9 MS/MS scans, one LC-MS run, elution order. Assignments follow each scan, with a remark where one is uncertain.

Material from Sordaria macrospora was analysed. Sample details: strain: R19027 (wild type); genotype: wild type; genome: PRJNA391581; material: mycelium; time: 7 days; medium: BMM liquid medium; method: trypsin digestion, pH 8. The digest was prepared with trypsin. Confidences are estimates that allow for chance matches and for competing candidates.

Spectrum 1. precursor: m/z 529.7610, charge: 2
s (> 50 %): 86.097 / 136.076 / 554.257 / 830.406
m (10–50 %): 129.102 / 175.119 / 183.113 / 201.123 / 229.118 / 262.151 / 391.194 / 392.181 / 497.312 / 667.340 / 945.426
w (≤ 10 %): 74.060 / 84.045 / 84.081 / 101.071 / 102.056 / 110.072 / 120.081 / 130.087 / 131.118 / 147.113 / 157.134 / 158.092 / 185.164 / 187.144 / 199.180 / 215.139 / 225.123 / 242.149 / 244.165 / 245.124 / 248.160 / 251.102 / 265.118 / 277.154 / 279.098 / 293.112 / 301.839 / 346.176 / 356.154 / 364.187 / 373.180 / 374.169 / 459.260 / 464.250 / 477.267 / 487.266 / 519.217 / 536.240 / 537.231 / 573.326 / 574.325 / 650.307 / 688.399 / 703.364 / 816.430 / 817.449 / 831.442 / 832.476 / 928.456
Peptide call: LDYLYESR
Confidence: confident, 99%
Modifications: none
Elemental formula: C48H71N11O16
Bond coverage: 7 of 7
Order not shown by the fragments: none
Annotated peaks: 86.10 [immonium L/I], 136.08 [immonium Y], 554.26 [y4], 830.41 [y6], 667.34 [y5], 229.12 [b2], 262.15 [y2], 945.43 [y7], 201.12 [a2], 392.18 [b3], 391.19 [y3], 175.12 [y1], 277.15 [internal YL], 245.12 [y2-NH3], 537.23 [y4-NH3], 279.10 [internal DY], 84.05 [immonium E-H2O], 374.17 [b3-H2O], 251.10 [internal DY-CO], 293.11 [internal YE], 158.09 [y1-NH3], 364.19 [a3], 102.06 [immonium E], 373.18 [y3-H2O], 265.12 [internal YE-CO]

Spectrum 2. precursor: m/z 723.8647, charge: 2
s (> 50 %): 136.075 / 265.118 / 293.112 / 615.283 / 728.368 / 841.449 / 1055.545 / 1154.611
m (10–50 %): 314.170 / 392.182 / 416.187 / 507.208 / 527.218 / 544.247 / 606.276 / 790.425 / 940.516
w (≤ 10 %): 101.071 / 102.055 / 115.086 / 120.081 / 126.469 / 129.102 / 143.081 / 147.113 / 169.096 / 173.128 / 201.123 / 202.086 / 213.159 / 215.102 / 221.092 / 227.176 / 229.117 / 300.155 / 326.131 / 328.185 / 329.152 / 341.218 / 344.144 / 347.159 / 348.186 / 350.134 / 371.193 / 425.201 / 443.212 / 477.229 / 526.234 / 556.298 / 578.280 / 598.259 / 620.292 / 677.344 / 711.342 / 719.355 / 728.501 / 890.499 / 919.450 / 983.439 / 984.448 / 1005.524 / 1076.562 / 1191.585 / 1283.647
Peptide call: YEVDVILAQSD[Dehydrated]GR
Confidence: likely, 75%
Competing matches: YEVDVILAQS[Dehydrated]DGR (unlikely, 10%)
Annotated peaks for the first candidate: 728.37 [y7], 841.45 [y8], 293.11 [b2], 615.28 [y6], 1154.61 [y11], 1055.55 [y10], 265.12 [a2], 136.08 [immonium Y], 507.21 [b4], 940.52 [y9], 544.25 [y5], 416.19 [y4], 314.17 [internal VDV], 392.18 [b3], 527.22 [y5-NH3], 606.28 [b5], 578.28 [a5], 443.21 [internal EVDV], 344.14 [internal EVD], 328.19 [internal DVI], 201.12 [internal EV-CO], 719.36 [b6], 215.10 [internal VD], 229.12 [internal EV], 326.13 [internal EVD-H2O], 526.23 [y5-H2O], 1283.65 [y12], 213.16 [internal VI], 329.15 [y3], 711.34 [y7-NH3], 102.06 [immonium E], 227.18 [internal IL], 101.07 [immonium Q], 598.26 [y6-NH3]

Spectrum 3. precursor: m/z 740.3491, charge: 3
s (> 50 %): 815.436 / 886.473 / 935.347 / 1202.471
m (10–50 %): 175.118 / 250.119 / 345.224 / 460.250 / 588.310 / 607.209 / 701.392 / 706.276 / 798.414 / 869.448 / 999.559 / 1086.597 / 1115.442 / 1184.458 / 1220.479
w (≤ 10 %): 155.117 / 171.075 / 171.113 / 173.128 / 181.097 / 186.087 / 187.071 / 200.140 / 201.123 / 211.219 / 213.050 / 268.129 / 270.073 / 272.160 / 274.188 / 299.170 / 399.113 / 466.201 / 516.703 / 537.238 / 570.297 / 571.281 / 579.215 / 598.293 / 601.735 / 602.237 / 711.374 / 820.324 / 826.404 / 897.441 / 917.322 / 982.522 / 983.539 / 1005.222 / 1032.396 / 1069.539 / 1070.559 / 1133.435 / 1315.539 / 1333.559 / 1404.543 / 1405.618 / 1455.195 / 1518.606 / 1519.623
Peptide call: DN[Ammonia-loss]GEAHVNDPTSIANIQDAVR
Confidence: likely, 70%
Annotated peaks: 935.35 [b9], 886.47 [y8], 815.44 [y7], 1202.47 [b12-H2O], 588.31 [y5], 701.39 [y6], 1086.60 [y10], 607.21 [b6], 1220.48 [b12], 345.22 [y3], 460.25 [y4], 1115.44 [b11-H2O], 999.56 [y9], 706.28 [b7], 869.45 [y8-NH3], 175.12 [y1], 798.41 [y7-NH3], 820.32 [b8], 173.13 [internal SI-CO], 571.28 [y5-NH3], 399.11 [b4], 186.09 [internal AN], 579.22 [a6], 201.12 [internal SI], 1032.40 [b10], 299.17 [internal IAN], 1333.56 [b13], 466.20 [internal HVND], 274.19 [y2], 601.74 [b12-H2O 2+], 570.30 [y5-H2O], 982.52 [y9-NH3], 171.11 [internal AV], 187.07 [internal GE], 213.05 [b2], 272.16 [internal SIA], 516.70 [b10 2+], 270.07 [b3]

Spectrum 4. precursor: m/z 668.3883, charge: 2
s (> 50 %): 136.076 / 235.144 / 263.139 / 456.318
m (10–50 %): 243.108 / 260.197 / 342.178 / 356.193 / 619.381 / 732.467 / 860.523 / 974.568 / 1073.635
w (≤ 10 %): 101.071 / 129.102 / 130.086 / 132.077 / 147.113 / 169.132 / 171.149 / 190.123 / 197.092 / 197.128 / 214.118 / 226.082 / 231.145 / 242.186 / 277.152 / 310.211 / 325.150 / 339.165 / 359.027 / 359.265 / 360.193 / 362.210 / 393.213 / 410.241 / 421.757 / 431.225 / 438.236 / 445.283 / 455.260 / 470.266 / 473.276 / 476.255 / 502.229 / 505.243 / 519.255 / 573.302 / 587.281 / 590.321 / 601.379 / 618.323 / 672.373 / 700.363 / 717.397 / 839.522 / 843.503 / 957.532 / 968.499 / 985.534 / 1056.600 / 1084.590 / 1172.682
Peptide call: YVVNQLYPVLK
Confidence: confident, 99%
Modifications: none
Elemental formula: C65H102N14O16
Bond coverage: 9 of 10
Order not shown by the fragments: Y1-V2
Annotated peaks: 235.14 [a2], 456.32 [y4], 263.14 [b2], 136.08 [immonium Y], 1073.64 [y9], 619.38 [y5], 974.57 [y8], 732.47 [y6], 260.20 [y2], 860.52 [y7], 243.11 [internal NQ], 356.19 [internal NQL], 342.18 [internal VNQ], 147.11 [y1], 197.13 [internal PV], 214.12 [internal VN], 843.50 [y7-NH3], 310.21 [internal PVL], 362.21 [b3], 957.53 [y8-NH3], 519.26 [internal NQLY], 129.10 [y1-H2O], 1056.60 [y9-NH3], 169.13 [internal PV-CO], 455.26 [internal VNQL], 360.19 [internal YPV], 473.28 [internal LYPV], 587.28 [b5-NH3], 359.27 [y3], 130.09 [y1-NH3], 101.07 [immonium Q], 242.19 [y2-H2O], 717.40 [b6], 277.15 [internal LY], 700.36 [b6-NH3], 476.26 [b4]

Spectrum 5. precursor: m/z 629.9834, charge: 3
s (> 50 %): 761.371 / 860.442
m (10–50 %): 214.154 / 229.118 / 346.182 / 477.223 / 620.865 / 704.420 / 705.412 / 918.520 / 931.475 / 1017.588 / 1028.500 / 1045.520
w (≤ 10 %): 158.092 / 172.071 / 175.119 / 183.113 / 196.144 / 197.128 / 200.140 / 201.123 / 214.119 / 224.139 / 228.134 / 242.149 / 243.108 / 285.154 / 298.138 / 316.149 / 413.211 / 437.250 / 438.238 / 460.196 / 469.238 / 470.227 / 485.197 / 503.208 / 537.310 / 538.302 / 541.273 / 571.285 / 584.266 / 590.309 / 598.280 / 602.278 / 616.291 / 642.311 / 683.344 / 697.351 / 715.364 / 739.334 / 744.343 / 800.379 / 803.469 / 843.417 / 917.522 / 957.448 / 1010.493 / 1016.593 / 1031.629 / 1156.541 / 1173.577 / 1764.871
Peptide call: IDSATGAVQNAVGNIMGNR
Confidence: confident, 99%
Modifications: none
Elemental formula: C76H130N26O28S
Bond coverage: 12 of 18
Order not shown by the fragments: I1-D2, A4-A7, G13-N14, G17-N18
Annotated peaks: 761.37 [y7], 860.44 [y8], 477.22 [y4], 1045.52 [y10], 1028.50 [b11], 346.18 [y3], 229.12 [b2], 931.48 [y9], 744.34 [y7-NH3], 228.13 [internal VQ], 616.29 [b7], 843.42 [b9], 590.31 [y5], 175.12 [y1], 598.28 [b7-H2O], 470.23 [b5-H2O], 200.14 [internal VQ-CO], 697.35 [b8-H2O], 243.11 [internal QN], 715.36 [b8], 201.12 [a2], 316.15 [b3], 1156.54 [y11-NH3], 285.15 [internal NAV], 158.09 [y1-NH3], 1173.58 [y11], 298.14 [b3-H2O], 413.21 [internal AVQN], 460.20 [y4-NH3], 172.07 [internal GN], 1010.49 [b11-H2O]

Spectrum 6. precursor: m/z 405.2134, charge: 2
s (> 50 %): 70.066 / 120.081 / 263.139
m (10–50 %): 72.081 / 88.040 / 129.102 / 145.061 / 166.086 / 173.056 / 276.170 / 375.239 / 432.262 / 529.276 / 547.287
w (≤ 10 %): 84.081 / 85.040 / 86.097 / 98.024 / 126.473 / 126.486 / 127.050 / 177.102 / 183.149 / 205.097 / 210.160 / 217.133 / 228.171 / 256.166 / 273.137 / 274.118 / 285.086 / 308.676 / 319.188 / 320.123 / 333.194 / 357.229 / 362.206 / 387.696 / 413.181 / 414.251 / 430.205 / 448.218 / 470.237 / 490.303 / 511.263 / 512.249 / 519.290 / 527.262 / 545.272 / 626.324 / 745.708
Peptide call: DGFKVPF
Confidence: probable, 95%
Modifications: none
Elemental formula: C40H56N8O10
Bond coverage: 5 of 6
Order not shown by the fragments: D1-G2
Annotated peaks: 70.07 [immonium P], 263.14 [y2], 120.08 [immonium F], 547.29 [b5], 529.28 [b5-H2O], 145.06 [a2], 88.04 [a1], 173.06 [b2], 375.24 [internal FKV], 276.17 [internal FK], 166.09 [y1], 432.26 [internal GFKV], 72.08 [immonium V], 490.30 [y4], 448.22 [b4], 177.10 [internal GF-CO], 362.21 [y3], 84.08 [immonium K-NH3], 320.12 [b3], 430.21 [b4-H2O], 519.29 [a5], 333.19 [internal GFK], 205.10 [internal GF], 228.17 [internal KV], 626.32 [b6-H2O], 319.19 [y5 2+]

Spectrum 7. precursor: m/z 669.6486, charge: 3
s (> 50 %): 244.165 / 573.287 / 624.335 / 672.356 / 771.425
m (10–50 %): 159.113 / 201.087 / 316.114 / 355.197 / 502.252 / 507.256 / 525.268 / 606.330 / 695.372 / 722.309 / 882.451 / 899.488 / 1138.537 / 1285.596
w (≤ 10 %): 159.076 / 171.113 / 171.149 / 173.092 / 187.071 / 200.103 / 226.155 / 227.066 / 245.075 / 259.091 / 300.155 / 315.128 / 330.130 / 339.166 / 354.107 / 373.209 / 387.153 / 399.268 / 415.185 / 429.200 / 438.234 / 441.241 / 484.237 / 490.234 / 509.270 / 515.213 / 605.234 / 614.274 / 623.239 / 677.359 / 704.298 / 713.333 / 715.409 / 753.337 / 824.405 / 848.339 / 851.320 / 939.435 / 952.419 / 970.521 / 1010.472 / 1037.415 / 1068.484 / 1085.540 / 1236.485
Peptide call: SVS[Phospho]PTAVAEDAQVVAEEPK
Confidence: possible, 50%
Competing matches: S[Phospho]VSPTAVAEDAQVVAEEPK (possible, 45%)
Annotated peaks for the first candidate: 672.36 [y6], 244.17 [y2], 771.43 [y7], 573.29 [y5], 624.34 [b7-H3PO4], 355.20 [y3-H2O], 899.49 [y8], 695.37 [b8-H3PO4], 316.11 [internal AED], 525.27 [b6-H3PO4], 201.09 [internal AE], 502.25 [y4], 882.45 [y8-NH3], 722.31 [b7], 1138.54 [b12-H3PO4], 159.11 [a2], 1085.54 [y10], 939.44 [b10-H3PO4], 1037.42 [b10], 200.10 [internal AQ], 226.16 [y2-H2O], 704.30 [b7-H2O], 373.21 [y3], 187.07 [internal DA], 824.41 [b9-H3PO4], 484.24 [y4-H2O], 1010.47 [b11-H3PO4], 387.15 [internal AEDA], 330.13 [internal AEE], 315.13 [internal DAQ], 227.07 [internal ED-H2O], 623.24 [b6], 171.11 [internal AV], 429.20 [internal VAEE], 441.24 [y8-H2O 2+], 970.52 [y9], 245.08 [internal ED], 159.08 [internal DA-CO], 300.16 [internal VAE], 173.09 [internal TA], 415.19 [internal VAED], 354.11 [b3], 605.23 [b6-H2O], 259.09 [internal EE]

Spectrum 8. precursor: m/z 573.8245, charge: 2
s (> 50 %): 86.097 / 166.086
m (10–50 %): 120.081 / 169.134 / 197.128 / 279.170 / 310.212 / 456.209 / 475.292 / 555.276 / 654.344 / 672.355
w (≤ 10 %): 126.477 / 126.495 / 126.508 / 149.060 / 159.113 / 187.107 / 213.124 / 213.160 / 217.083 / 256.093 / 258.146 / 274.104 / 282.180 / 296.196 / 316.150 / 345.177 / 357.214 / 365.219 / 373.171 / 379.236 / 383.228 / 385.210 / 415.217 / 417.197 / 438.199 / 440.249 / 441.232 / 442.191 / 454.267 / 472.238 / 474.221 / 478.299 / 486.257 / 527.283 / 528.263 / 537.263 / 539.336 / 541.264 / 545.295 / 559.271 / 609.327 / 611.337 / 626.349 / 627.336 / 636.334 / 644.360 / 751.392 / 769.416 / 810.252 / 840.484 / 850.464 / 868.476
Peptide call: VSLDTGVPVIF
Confidence: confident, 99%
Modifications: none
Elemental formula: C54H87N11O16
Bond coverage: 6 of 10
Order not shown by the fragments: V1-S2, L3-D4, T5-V7
Annotated peaks: 86.10 [immonium L/I], 166.09 [y1], 120.08 [immonium F], 197.13 [internal VP], 279.17 [y2], 672.36 [b7], 555.28 [b6-H2O], 654.34 [b7-H2O], 169.13 [internal VP-CO], 310.21 [internal PVI], 475.29 [y4], 769.42 [b8], 868.48 [b9], 258.15 [internal TGV], 373.17 [internal DTGV], 644.36 [a7], 187.11 [b2], 751.39 [b8-H2O], 296.20 [internal VPV], 415.22 [b4], 159.11 [a2], 217.08 [internal DT], 850.46 [b9-H2O], 274.10 [internal DTG], 417.20 [internal SLDT], 840.48 [a9], 213.16 [internal VI], 316.15 [internal SLD], 282.18 [b3-H2O], 256.09 [internal DTG-H2O]

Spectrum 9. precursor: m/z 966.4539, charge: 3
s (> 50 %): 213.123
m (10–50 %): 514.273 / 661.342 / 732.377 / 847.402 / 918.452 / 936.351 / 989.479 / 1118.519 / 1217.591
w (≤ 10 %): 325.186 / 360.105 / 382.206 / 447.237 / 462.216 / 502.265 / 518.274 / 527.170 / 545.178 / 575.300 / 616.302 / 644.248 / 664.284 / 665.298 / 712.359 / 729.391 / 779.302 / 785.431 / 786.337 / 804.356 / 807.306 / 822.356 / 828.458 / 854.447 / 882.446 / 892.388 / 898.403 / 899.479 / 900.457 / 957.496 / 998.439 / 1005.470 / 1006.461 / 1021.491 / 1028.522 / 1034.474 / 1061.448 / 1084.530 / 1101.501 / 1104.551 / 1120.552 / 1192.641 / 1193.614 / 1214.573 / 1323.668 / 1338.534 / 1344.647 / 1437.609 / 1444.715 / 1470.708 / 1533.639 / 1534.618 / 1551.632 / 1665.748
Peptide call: RTDYQFSYIDEDFLVLIDSN[Deamidated]GEEK
Confidence: probable, 85%
Modifications: deamidation on N20
Elemental formula: C129H189N29O47
Bond coverage: 9 of 23
Order not shown by the fragments: R1-S7, I9-D12, F13-L14, S19-N20, G21-K24
Annotated peaks: 892.39 [y8], 779.30 [y7], 1005.47 [y9], 664.28 [y6], 462.22 [y4], 1533.64 [b12], 1061.45 [b8], 1104.55 [y10], 898.40 [b7]